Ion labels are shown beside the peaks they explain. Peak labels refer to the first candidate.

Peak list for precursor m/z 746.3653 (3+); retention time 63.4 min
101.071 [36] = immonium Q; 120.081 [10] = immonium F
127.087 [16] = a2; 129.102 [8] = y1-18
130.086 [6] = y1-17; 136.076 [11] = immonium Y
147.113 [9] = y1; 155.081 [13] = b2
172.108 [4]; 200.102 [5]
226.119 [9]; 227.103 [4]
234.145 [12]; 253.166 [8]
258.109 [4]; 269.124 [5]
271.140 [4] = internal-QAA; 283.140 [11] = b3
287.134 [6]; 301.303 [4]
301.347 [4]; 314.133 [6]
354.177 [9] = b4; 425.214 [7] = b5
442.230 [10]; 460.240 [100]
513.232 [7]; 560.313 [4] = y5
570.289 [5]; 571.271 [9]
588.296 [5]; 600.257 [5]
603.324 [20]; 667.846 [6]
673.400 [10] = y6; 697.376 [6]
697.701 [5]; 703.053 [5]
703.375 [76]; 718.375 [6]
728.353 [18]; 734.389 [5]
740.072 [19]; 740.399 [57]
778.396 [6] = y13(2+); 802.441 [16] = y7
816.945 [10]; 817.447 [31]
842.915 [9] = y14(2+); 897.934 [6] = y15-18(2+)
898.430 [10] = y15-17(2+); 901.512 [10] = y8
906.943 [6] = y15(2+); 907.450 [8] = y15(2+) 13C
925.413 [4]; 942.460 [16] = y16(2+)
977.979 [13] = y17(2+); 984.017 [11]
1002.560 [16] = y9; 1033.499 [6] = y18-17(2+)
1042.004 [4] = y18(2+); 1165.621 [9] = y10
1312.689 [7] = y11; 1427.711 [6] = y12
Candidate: GPQAAQEQDFYTVELERGAK (99%)
Modified residues: none; Theoretical neutral mass: 2236.0760 Da; Explained intensity: 38%; Bonds covered: 15 of 19; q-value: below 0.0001; Source protein: Membrane-associated guanylate kinase, WW and PDZ domain-containing protein 1 (Magi1, Q6RHR9); Species: Mus musculus; Neutral mass: 2236.074 Da

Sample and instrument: Organism(s): Mus musculus. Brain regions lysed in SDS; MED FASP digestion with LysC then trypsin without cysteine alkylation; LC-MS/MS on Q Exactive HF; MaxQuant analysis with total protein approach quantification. Sample conditions: strain: C57BL/10J; extract: SDS lysate, MED FASP LysC and trypsin digest. The digesting enzyme was trypsin. The instrument was Q Exactive HF, and the fragmentation method was HCD.